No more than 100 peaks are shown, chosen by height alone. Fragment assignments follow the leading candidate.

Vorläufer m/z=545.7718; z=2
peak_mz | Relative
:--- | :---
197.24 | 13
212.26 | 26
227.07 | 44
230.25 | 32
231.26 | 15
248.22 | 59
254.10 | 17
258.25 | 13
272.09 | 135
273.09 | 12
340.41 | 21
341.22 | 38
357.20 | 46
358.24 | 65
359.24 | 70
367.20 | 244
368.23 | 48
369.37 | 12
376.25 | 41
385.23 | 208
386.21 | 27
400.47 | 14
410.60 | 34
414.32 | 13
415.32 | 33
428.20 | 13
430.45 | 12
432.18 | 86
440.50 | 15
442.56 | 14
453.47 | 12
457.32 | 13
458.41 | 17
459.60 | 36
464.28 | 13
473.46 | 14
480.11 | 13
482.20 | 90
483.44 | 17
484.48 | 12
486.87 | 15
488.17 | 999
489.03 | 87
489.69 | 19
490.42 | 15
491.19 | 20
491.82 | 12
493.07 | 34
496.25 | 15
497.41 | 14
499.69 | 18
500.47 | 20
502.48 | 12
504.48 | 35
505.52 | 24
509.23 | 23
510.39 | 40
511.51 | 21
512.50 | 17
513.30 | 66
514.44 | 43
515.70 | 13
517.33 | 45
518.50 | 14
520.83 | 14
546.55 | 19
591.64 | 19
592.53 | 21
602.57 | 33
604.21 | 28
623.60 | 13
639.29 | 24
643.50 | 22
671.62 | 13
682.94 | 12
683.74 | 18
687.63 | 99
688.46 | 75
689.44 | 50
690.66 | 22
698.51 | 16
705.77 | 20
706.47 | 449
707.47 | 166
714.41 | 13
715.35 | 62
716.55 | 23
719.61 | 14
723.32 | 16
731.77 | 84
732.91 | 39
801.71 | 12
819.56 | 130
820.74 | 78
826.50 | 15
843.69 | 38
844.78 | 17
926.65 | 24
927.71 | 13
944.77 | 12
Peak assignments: y6+ at 706.47 | b3-H2O+ at 367.20 | b3+ at 385.23 | y6+ isotope at 707.47 | b2+ at 272.09 | y7+ at 819.56 | y7+ isotope at 820.74 | y3-NH3+ at 359.24 | b6+ at 715.35 | y2+ at 248.22 | a3+ at 357.20 | y3+ at 376.25 | y2-H2O+ at 230.25 | b3+ isotope at 386.21 | b6+ isotope at 716.55
Call: C(pyrocam)KIC(cam)GLQTK, more likely than not, 75%
Measured neutral mass: 1089.529 Da

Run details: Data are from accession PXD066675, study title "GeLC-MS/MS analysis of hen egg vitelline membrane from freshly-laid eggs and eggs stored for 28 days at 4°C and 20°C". This one is from Gallus gallus. Sample details: strain: Lohmann Tradition laying hens; material: egg vitelline membrane; time: 28 days storage; treatment: storage at 20 °C. Protease for the digest: trypsin. These spectra were measured on LTQ Orbitrap Velos. Low-resolution MS/MS; allow 0.5 m/z on fragment masses.